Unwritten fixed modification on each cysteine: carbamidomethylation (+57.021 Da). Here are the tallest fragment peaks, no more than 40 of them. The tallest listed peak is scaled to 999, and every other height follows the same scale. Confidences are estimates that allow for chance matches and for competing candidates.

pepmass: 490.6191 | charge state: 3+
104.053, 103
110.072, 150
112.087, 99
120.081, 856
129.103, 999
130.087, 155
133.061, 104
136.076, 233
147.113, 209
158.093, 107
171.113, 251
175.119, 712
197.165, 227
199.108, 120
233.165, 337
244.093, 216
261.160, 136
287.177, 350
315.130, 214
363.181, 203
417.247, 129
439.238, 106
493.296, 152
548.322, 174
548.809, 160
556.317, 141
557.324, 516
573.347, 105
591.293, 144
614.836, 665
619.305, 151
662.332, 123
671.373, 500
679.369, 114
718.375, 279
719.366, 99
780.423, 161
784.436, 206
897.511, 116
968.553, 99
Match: KIDQALLDRLER [99%]
Calculated monoisotopic mass: 1468.8362 Da | Matched intensity: 46% | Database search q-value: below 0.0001
Peak annotations: y1 at 175.119, y10^2+ at 614.836, y9^2+ at 557.324, y11^2+ at 671.373, y4^2+ at 287.177, internal-DQ at 244.093, internal-DQA at 315.130, y6-NH3 at 784.436, y9-H2O^2+ at 548.322, y9-NH3^2+ at 548.809, y8^2+ at 493.296, y3 at 417.247, b8 at 897.511, y1-NH3 at 158.093, y4 at 573.347, y8-NH3 at 968.553, immonium R-NH3 at 112.087

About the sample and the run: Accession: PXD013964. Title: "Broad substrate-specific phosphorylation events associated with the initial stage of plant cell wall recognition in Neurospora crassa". The sample was obtained from Neurospora crassa. The digestion used trypsin. Data acquired on Q Exactive.